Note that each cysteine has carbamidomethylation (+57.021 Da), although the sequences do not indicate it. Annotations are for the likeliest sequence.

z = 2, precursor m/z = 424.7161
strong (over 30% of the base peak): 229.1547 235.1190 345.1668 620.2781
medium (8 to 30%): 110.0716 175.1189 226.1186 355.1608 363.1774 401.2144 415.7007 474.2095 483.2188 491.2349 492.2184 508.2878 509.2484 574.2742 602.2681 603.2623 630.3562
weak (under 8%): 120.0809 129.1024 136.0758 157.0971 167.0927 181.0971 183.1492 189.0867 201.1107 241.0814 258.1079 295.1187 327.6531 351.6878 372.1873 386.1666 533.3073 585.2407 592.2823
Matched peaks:
mz,ion
229.1547,y2 +PL
235.1190,b2 +HP
363.1774,b3 +Q
492.2184,b4 +E
620.2781,b5 +Q
345.1668,b3-H2O
474.2095,b4-H2O
602.2681,b5-H2O
592.2823,a5
226.1186,internal-PQ
258.1079,internal-QE
355.1608,internal-PQE
386.1666,internal-QEQ
483.2188,internal-PQEQ
110.0716,imm H
Best match: HPQEQPL
ID confidence: good, 90%
Chemical formula: C37H57N11O12 | Monoisotopic mass: 847.4188 Da | Precursor mass error: -1.4 ppm | Intensity explained: 65% | Backbone bonds with an ion: 4 of 6 | Protein: Proline-rich protein 4 (PRR4, Q16378) | Protein positions: 127-133 | Protein's organism: Homo sapiens | Measured neutral mass: 847.418 Da

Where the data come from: Sample organism: Homo sapiens. Sample conditions: material: sputum. Protein cleavage by trypsin. These spectra were measured on Q Exactive HF.